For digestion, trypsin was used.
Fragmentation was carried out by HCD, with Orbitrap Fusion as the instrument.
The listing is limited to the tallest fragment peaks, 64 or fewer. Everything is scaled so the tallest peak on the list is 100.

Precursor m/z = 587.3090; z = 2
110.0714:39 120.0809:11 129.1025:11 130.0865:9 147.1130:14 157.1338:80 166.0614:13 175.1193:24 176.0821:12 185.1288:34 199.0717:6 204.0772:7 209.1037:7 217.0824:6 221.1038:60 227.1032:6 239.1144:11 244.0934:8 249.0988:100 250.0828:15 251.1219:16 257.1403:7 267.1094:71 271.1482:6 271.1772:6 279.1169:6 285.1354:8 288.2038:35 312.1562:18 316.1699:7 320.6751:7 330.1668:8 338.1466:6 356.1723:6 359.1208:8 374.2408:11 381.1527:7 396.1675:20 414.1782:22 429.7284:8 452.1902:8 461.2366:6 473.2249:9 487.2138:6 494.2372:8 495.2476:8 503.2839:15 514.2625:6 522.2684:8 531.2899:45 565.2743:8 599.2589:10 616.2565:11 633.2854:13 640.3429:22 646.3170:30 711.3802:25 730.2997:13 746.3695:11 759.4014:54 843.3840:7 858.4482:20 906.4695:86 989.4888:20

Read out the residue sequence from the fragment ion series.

The precursor's neutral mass is 1172.603 Da, given m/z 587.3090 and charge 2+.

Reading the y ions from the C-terminus, with water plus a proton (19.018) as the start:
y1 147.1130: +128.0952 = K
y3 374.2408: +227.1278 = a gap that may be A + R, or L/I + N, or Q + V (this step gives no order)
y4 503.2839: +129.0431 = E
y5 640.3429: +137.0590 = H
y6 711.3802: +71.0373 = A
y7 858.4482: +147.0680 = F
y8 989.4888: +131.0406 = M
End of the y ladder to MH+: 184.12 = a gap that may be A + L/I (this step gives no order)

b series, read from the N-terminus, beginning at a proton (1.007):
b2 185.1288: +184.1215 = a gap that may be A + L/I (this step gives no order)
b3 316.1699: +131.0411 = M

Sequence with mass gaps: [184.1215 Da]MFAHE[227.1278 Da]K.

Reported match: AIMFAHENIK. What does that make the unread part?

AI accounts for the 184.1215 gap (calc. 184.121).
NI accounts for the 227.1278 gap (calc. 227.127).
Peptide mass: 1172.601 Da (calculated).

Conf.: 0.99
Matched peaks: 110.0714 (immonium H); 120.0809 (immonium F); 129.1025 (y1-H2O+); 130.0865 (y1-NH3+); 147.1130 (y1+); 157.1338 (a2+); 185.1288 (b2+); 316.1699 (b3+); 320.6751 (y5++); 338.1466 (AHE internal); 356.1723 (FAH internal); 374.2408 (y3+); 381.1527 (HEN internal); 429.7284 (y7++); 452.1902 (AHEN internal); 487.2138 (MFAH internal); 494.2372 (HENI internal); 495.2476 (y8++); 503.2839 (y4+); 640.3429 (y5+); 711.3802 (y6+); 858.4482 (y7+); 989.4888 (y8+)
Further peaks fit a co-eluting peptide: EHFLDNELR [z=2] - 175.1193 (y1+); 267.1094 (b2+); 288.2038 (y2+); 414.1782 (b3+); 531.2899 (y4+); 646.3170 (y5+); 759.4014 (y6+); 906.4695 (y7+)